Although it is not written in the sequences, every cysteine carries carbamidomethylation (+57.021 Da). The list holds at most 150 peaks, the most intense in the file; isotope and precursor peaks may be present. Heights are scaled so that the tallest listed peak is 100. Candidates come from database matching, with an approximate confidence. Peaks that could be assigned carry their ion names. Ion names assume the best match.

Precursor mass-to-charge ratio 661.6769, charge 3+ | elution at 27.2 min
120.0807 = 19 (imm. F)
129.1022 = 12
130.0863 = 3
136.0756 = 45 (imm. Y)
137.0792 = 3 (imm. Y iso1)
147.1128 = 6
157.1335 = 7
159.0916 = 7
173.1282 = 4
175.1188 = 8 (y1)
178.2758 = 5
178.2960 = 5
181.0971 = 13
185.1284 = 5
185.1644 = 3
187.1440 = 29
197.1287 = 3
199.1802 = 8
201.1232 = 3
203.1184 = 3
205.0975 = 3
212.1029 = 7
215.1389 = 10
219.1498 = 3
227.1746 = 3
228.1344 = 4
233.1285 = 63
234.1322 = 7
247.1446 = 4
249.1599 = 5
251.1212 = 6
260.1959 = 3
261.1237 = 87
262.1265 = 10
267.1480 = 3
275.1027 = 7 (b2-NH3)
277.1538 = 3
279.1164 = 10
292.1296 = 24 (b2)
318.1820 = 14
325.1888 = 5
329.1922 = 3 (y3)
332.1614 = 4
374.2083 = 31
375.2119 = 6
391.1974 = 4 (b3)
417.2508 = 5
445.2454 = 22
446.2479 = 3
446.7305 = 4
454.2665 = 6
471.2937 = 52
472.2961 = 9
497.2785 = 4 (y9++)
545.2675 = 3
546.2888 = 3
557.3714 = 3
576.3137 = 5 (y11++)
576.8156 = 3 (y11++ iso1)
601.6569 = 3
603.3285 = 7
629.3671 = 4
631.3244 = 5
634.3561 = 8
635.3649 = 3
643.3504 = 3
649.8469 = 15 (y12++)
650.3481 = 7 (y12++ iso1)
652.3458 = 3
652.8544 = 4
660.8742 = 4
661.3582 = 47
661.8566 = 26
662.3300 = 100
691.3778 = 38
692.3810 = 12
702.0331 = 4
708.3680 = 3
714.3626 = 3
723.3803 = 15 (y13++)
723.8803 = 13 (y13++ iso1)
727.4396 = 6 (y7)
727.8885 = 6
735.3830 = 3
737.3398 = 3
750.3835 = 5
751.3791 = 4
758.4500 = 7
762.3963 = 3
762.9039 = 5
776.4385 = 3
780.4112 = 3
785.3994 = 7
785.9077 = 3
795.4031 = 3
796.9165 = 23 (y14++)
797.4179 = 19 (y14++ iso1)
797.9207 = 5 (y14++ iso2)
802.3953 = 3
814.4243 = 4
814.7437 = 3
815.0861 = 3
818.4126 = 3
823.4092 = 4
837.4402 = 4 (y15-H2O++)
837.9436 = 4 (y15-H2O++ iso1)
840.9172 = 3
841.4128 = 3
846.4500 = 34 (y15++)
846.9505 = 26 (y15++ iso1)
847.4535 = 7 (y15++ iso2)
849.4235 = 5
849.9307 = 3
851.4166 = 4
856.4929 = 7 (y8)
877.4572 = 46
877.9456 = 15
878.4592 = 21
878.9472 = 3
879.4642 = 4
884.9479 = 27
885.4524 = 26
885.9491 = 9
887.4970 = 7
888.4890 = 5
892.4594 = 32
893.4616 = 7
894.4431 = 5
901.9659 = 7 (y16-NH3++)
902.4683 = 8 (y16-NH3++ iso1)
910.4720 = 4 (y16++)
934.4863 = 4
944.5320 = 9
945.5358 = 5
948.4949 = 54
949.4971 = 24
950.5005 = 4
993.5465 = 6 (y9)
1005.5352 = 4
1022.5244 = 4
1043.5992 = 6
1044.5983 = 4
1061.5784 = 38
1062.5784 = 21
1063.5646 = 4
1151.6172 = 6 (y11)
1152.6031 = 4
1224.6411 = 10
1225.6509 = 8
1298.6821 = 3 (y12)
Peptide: YQVFFFGTHETALLGPR
Probability correct: 99%
Next best: none
Modified residues: none | Molecular formula: C95H135N23O24 | Mass error: +1.9 ppm | Bond coverage: 11 of 16 | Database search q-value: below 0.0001 | Protein match: HDGF like 1 (Hdgfl1, Q2VPR5) | Protein positions: 38-54 | Organism: Mus musculus | Precursor neutral mass: 1982.009 Da

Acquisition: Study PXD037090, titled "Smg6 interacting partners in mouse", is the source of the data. The sample is from Mus musculus. The study asks how the NMD endonuclease SMG6 acts in male germ cells and whether it links to the chromatoid body and the piRNA pathway. Testis lysates from adult mice were immunoprecipitated with anti-SMG6, anti-SMG7 or rabbit IgG control, and the bound proteins were identified by mass spectrometry. The sample: material: chromatoid body from testis; genotype: Smg6 germ-cell conditional knockout (Ngn3-Cre); extract: DDX4 immunoprecipitation (chromatoid body isolation). The proteins had been digested by trypsin. Acquired on LTQ Orbitrap Elite with HCD.